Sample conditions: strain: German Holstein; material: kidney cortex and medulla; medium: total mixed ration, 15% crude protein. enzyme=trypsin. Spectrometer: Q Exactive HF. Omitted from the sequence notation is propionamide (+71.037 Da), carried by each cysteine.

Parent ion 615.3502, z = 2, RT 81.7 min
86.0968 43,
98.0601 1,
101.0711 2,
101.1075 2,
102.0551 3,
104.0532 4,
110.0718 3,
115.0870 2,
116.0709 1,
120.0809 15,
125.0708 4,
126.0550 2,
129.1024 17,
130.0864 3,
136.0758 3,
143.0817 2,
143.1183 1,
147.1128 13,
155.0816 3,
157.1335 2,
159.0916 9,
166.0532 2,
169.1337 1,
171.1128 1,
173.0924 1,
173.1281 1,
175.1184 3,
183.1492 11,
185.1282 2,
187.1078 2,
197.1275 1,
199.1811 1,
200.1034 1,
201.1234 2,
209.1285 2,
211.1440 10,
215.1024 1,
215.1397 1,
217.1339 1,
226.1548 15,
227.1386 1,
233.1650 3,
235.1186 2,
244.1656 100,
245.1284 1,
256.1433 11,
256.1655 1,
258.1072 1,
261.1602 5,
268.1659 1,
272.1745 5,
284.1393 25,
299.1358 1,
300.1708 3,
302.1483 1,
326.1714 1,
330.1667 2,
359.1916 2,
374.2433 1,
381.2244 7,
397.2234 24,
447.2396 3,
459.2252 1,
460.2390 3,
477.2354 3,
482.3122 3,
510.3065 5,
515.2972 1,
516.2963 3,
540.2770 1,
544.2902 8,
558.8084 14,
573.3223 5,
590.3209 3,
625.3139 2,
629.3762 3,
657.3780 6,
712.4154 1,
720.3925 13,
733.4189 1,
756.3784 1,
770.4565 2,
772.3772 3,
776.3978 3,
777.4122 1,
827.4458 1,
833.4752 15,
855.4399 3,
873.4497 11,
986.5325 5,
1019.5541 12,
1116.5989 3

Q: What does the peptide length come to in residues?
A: Number of residues: 10.

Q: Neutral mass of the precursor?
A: 1228.686 Da, i.e. (m/z − 1.00728) × 2.

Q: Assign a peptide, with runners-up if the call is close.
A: {"IPWLFLTDPK": "99%"}

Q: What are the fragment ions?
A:
147.1128	y1
244.1656	y2
359.1916	y3
460.2390	y4
573.3223	y5
720.3925	y6
833.4752	y7
1019.5541	y8
1116.5989	y9
558.8084	y9^2
211.1440	b2
397.2234	b3
510.3065	b4
657.3780	b5
770.4565	b6
986.5325	b8
129.1024	y1-H2O
130.0864	y1-NH3
226.1548	y2-H2O
227.1386	y2-NH3
183.1492	a2
482.3122	a4
629.3762	a5
197.1275	int. LT-H2O
215.1397	int. LT
233.1650	int. LF-CO
256.1433	int. PW-CO
261.1602	int. LF
272.1745	int. WL-CO
284.1393	int. PW
300.1708	int. WL
330.1667	int. LTD
374.2433	int. LFL
447.2396	int. WLF
477.2354	int. FLTD
544.2902	int. PWLF
86.0968	immonium L/I
101.1075	immonium K
120.0809	immonium F
159.0916	immonium W

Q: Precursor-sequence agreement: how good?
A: With a calculated m/z of 615.3501, the error comes to +0.2 ppm.

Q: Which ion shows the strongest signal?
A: The signal at m/z 244.1656 is annotated y2: the last 2 residues (PK), charge 1+.

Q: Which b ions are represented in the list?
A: b2, b3, b4, b5, b6 and b8.